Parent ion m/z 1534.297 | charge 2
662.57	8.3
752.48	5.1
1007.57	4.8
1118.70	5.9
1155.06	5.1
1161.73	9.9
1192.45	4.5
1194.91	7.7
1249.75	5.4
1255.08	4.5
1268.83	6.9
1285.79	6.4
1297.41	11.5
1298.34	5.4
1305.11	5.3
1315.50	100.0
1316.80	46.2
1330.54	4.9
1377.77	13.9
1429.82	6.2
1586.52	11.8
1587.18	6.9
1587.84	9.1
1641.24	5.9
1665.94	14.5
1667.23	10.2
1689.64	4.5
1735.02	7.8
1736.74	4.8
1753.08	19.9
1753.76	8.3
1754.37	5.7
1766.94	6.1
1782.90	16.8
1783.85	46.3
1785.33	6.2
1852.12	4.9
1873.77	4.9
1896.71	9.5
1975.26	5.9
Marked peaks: y6+ (662.57), y23++ (1155.06), b14-NH3+ (1268.83), b14+ (1285.79), y12+ (1315.50), y15+ (1586.52), b19-H2O+ (1735.02), b19+ (1753.08), y17+ (1782.90)
Putative peptide: TVTAAMLAGLGDALPVSALPPDGTWPMGTTR
Assignment confidence: uncertain

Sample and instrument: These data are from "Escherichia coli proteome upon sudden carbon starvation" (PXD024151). Source species: Escherichia coli. Conditions of this sample: material: cells. Enzyme: trypsin. For these measurements the instrument was LTQ Orbitrap Elite and fragmentation was done by CID. Fragment masses are of low resolution, good to about 0.5 m/z.